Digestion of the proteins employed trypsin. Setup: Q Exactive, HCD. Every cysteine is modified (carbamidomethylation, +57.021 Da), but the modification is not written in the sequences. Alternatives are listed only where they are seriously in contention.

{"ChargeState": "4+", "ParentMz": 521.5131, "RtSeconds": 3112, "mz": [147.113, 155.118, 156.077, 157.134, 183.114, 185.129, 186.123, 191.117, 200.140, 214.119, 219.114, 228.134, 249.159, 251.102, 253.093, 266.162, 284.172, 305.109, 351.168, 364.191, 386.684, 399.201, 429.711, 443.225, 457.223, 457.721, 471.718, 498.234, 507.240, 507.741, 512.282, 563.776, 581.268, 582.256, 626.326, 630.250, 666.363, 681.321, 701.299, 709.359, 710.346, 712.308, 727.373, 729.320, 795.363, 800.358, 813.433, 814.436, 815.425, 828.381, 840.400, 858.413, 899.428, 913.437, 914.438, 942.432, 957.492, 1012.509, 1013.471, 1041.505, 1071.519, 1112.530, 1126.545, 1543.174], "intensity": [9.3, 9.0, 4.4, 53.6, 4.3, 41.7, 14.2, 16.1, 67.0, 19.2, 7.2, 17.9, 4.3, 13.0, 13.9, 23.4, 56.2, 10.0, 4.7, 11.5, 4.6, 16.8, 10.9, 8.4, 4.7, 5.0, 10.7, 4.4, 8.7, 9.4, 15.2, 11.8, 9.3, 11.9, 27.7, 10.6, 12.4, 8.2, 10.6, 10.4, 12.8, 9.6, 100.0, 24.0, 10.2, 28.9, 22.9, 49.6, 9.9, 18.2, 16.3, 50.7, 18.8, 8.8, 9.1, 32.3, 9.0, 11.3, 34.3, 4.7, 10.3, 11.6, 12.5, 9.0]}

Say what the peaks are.
ion	m/z
y1 +K	147.11
y2 +H	284.17
y3 +D	399.20
y4 +L	512.28
y5 +N	626.33
y6 +T	727.37
y6(2+)	364.19
y7 +M	858.41
y7(2+)	429.71
y9 +NV	1071.52
b2 +IA	185.13
b8	913.44
b8(2+)	457.22
b9 +V	1012.51
b10 +N	1126.55
b10(2+)	563.78
y2-H2O	266.16
y6-H2O	709.36
y6-NH3	710.35
y7-H2O	840.40
a2	157.13
internal VN-CO	186.12
internal AF-CO	191.12
internal NL-CO	200.14
internal VN	214.12
internal AF	219.11
internal NL	228.13
internal HD	253.09
b8(2+) M+1	457.72
b8 M+1	914.44

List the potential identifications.
IAFTEHDVVNVMTNLDHK, 99%